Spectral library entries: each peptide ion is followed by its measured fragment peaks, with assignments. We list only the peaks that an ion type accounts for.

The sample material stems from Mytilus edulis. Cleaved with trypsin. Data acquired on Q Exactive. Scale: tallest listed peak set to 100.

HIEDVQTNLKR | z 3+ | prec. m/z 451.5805
101.071, 41.3 <imm. Q>
102.055, 25.6 <imm. E>
110.071, 100.0 <imm. H>
112.087, 8.5 <imm. R-NH3>
158.092, 14.5 <y1-NH3>
175.118, 93.1 <y1>
198.087, 3.7 <int TN-H2O>
215.138, 8.8 <int IE-CO>
216.097, 4.5 <int TN>
223.155, 59.6 <a2>
227.064, 4.6 <int ED-H2O>
228.133, 4.2 <int VQ>
243.132, 4.1 <int IE>
245.075, 4.9 <int ED>
251.149, 47.2 <b2>
286.186, 3.9 <y2-NH3>
303.213, 16.4 <y2>
358.159, 9.4 <int IED>
362.180, 11.5 <b3-H2O>
371.224, 4.1 <y6-H2O++>
371.712, 10.6 <y6-NH3++>
380.191, 4.3 <b3>
416.297, 24.6 <y3>
495.218, 86.3 <b4>
513.310, 14.1 <y4-NH3>
530.339, 39.7 <y4>
566.293, 16.2 <a5>
594.287, 36.5 <b5>
614.362, 11.3 <y5-NH3>
631.387, 66.2 <y5>
722.344, 5.2 <b6>
742.418, 22.2 <y6-NH3>
759.444, 21.8 <y6>
956.512, 3.9 <y8-NH3>
973.533, 3.4 <y8>
Reliability: very strong

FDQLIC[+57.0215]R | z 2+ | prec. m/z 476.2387
84.045, 12.5 <imm. Q-NH3>
86.096, 93.6 <imm. L/I>
88.039, 2.0 <imm. D>
101.071, 16.9 <imm. Q>
112.087, 1.7 <imm. R-NH3>
120.080, 100.0 <imm. F>
133.042, 2.4 <imm. C(cam)>
158.092, 2.6 <y1-NH3>
175.118, 12.9 <y1>
235.107, 12.2 <a2>
242.149, 1.9 <int QL>
244.092, 4.5 <int DQ>
263.101, 9.5 <b2>
274.122, 1.0 <int IC[+57.0215]>
318.120, 7.1 <y2-NH3>
335.148, 13.2 <y2>
357.175, 2.4 <int DQL>
391.158, 3.9 <b3>
431.207, 2.5 <y3-NH3>
448.233, 22.9 <y3>
561.316, 20.0 <y4>
672.346, 11.3 <y5-NH3>
689.374, 18.8 <y5>
787.374, 2.6 <y6-NH3>
804.401, 15.4 <y6>
Reliability: very strong